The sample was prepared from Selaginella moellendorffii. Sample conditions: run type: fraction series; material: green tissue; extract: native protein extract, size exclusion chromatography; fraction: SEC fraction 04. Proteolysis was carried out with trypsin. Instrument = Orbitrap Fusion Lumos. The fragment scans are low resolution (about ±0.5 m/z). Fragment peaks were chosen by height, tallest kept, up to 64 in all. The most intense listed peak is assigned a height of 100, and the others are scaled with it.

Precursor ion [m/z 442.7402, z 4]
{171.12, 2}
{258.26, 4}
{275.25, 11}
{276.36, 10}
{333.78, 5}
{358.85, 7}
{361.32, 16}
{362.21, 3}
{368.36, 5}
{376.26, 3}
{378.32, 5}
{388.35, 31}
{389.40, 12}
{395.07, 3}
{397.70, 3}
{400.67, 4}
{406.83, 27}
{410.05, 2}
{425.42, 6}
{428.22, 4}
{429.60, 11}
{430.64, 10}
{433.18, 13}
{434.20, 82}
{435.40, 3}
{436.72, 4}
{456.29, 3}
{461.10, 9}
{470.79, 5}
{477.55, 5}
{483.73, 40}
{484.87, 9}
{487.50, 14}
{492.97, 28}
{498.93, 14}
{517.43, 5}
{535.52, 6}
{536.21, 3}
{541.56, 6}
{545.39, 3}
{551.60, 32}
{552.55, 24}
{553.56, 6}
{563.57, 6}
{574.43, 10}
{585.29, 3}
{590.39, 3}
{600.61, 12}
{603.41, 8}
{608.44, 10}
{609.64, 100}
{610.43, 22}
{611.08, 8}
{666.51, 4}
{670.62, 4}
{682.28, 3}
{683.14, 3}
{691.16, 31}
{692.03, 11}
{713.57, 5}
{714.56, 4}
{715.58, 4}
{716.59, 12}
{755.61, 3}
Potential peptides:
- IRPAAHLVDEDYIQK: confident, 98%
PTMs: none | Elemental formula: C79H126N22O24 | Monoisotopic mass: 1766.9315 Da | Explained intensity: 37% | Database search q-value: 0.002 | Species: Selaginella moellendorffii | Measured neutral mass: 1766.932 Da | Order not shown by the fragments: I1-D9, Q14-K15
Interpreted peaks:
y2: 275.25
y3: 388.35
y5: 666.51
b9++: 487.50
b11++: 609.64
b11+++: 406.83
b12++: 691.16
b12+++: 461.10
b13+++: 498.93
b11-H2O++: 600.61
y4 or b10++: 551.60